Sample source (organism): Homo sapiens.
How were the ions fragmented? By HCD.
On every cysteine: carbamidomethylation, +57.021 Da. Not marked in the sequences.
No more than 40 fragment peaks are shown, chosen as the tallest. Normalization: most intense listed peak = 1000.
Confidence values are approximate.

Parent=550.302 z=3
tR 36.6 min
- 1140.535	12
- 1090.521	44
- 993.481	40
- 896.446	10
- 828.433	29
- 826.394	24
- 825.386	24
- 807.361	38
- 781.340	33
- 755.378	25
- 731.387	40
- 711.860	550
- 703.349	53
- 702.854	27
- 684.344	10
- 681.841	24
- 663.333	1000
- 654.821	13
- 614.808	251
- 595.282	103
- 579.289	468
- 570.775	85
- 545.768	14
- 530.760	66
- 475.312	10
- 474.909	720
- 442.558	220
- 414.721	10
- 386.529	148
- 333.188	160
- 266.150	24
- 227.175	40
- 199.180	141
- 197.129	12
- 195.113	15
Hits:
#1 IIPPAPPRPDFDASR (prob. 0.99)
Theoretical neutral mass: 1647.8733 Da; Bond coverage: 8 of 14; Stretches of unproven order: P7-R8, P9-D10, F11-D12, A13-R15
Explained peaks:
195.113	int PP
199.180	a(2)
227.175	b(2)
266.150	int PPA
333.188	y(3)
442.558	y(12)³⁺
474.909	y(13)³⁺
530.760	y(9)²⁺
570.775	y(10)-NH3²⁺
579.289	y(10)²⁺
595.282	y(5)
614.808	y(11)²⁺
654.821	y(12)-NH3²⁺
663.333	y(12)²⁺
702.854	y(13)-H2O²⁺
703.349	y(13)-NH3²⁺
711.860	y(13)²⁺
807.361	y(7)
1140.535	y(10)-NH3